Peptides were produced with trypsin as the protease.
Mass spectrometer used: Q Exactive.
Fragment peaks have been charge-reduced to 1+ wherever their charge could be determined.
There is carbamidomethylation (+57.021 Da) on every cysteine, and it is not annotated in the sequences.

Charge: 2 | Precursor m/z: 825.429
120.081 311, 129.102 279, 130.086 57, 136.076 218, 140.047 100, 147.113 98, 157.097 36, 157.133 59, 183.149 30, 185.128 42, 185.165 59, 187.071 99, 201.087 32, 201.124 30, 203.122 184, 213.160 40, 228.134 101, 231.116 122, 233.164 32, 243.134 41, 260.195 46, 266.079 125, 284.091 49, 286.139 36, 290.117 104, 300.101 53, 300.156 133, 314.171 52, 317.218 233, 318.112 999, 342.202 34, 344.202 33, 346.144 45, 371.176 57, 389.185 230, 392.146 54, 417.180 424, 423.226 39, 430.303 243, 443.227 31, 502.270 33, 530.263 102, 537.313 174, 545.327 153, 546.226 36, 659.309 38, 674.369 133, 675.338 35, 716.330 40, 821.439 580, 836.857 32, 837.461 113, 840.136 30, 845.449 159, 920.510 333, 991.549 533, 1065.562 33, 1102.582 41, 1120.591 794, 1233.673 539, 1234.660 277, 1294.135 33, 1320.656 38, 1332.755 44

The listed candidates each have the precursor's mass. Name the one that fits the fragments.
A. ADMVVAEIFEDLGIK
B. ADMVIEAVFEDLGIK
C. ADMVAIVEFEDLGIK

The answer is B, ADMVIEAVFEDLGIK. b and y ions matched: 13 for A, 17 for B and 12 for C.

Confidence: confident, 99%
Ions assigned: y1 147.11, y2 260.20, y3 317.22, y4 430.30, y5 545.33, y6 674.37, y7 821.44, y8 920.51, y9 991.55, y10 1120.59, y11 1233.67, y12 1332.76, b2 187.07, b3 318.11, b4 417.18, b5 530.26, b6 659.31, y1-18 129.10, y1-17 130.09, y10-18 1102.58, b3-18 300.10, a3 290.12, a4 389.19, a5 502.27, VI-28 internal 185.17, EA internal 201.09, MV-28 internal 203.12, VI internal 213.16, MV internal 231.12, IE internal 243.13, DLG internal 286.14, EAV internal 300.16, IEA internal 314.17, VIE internal 342.20, MVI internal 344.20, DMV internal 346.14, FED internal 392.15, imm. F 120.08